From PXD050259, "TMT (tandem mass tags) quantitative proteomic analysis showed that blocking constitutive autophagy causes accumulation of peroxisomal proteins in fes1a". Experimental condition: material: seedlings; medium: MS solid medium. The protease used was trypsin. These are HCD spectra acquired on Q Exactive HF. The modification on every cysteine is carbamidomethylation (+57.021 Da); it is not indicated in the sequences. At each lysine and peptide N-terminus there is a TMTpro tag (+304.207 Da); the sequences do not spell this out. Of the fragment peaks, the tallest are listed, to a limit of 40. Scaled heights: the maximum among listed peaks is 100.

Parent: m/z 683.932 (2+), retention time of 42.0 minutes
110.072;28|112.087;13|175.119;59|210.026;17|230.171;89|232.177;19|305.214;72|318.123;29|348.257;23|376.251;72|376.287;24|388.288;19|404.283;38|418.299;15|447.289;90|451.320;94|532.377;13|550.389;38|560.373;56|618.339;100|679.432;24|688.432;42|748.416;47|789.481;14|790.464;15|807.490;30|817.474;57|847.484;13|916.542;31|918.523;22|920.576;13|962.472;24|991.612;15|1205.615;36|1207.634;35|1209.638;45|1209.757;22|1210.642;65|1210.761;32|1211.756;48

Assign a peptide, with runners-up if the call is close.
{"AAIQEVK": "99%"}

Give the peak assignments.
cleaved tag = 305.214, a1 = 348.257, b1 = 376.251, b2 = 447.289, y1 = 451.320, a3 = 532.377, y2 = 550.389, b3 = 560.373, y3 = 679.432, b4 = 688.432, y4-H2O = 789.481, y4-NH3 = 790.464, y4 = 807.490, b5 = 817.474, b6 = 916.542, y5 = 920.576, y6 = 991.612
Looks chimeric with: VGATDVAICR (2+, m/z 683.38): y1 = 175.119, y5 = 618.339, b5 = 748.416, b6 = 847.484, b7 = 918.523, y9 = 962.472